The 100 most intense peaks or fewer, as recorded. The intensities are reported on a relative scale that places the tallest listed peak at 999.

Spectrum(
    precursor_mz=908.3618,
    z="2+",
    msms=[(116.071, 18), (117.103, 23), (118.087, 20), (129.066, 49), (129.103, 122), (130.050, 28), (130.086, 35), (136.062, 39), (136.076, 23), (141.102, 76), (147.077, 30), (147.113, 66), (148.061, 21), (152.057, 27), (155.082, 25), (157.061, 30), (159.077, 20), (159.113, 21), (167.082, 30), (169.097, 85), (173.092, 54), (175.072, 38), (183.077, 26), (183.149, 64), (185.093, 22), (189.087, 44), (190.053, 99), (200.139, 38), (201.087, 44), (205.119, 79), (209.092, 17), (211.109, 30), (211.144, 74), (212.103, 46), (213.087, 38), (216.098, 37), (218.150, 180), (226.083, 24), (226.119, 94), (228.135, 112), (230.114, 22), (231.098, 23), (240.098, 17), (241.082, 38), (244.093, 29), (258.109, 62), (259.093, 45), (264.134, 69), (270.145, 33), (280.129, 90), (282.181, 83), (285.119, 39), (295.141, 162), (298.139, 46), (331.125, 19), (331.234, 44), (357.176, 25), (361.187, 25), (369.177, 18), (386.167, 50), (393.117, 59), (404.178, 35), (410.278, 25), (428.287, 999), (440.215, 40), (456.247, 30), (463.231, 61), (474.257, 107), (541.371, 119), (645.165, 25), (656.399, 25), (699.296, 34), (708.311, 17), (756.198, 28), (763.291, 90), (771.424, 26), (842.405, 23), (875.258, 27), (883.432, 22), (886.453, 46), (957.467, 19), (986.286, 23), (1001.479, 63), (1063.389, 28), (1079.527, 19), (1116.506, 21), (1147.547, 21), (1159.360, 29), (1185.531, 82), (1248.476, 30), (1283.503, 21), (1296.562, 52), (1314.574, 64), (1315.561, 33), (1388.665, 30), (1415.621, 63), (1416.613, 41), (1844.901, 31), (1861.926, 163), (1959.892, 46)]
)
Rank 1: SSQTES(ph)DDDDDIPLAK
Posterior probability: 0.99
Mods: phosphorylation on S6 | Calculated mass: 1814.7095 Da | Mass error: -0.3 ppm | Share of listed intensity explained: 43% | Cleavages seen: 13 of 15
Peaks accounted for: y1 +K at 147.113 | y2 +A at 218.150 | y3 +L at 331.234 | y4 +P at 428.287 | y5 +I at 541.371 | y6 +D at 656.399 | y7 +D at 771.424 | y8 +D at 886.453 | y9 +D at 1001.479 | y10 +D at 1116.506 | y11 +S(ph) at 1283.503 | b2 +SS at 175.072 | b4 +QT at 404.178 | y1-H2O at 129.103 | y1-NH3 at 130.086 | y2-H2O at 200.139 | y4-H2O at 410.278 | y11-H3PO4 at 1185.531 | y12-H3PO4 at 1314.574 | y13-H3PO4 at 1415.621 | y13-H3PO4(2+) at 708.311 | b2-H2O at 157.061 | b3-H2O at 285.119 | b4-H2O at 386.167 | a2 at 147.077 | internal-PLA at 282.181 | y12-H3PO4+i at 1315.561 | y13-H3PO4+i at 1416.613

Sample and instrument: The biological material was derived from Exaiptasia diaphana. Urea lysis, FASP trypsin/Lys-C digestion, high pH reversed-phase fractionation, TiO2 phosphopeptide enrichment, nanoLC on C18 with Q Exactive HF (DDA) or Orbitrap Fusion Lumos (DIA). Experimental condition: material: whole anemones; extract: TiO2 phosphopeptide enrichment after high pH fractionation. Digestion of the proteins employed trypsin. Charge deconvolution was applied to those fragments whose charge was readable.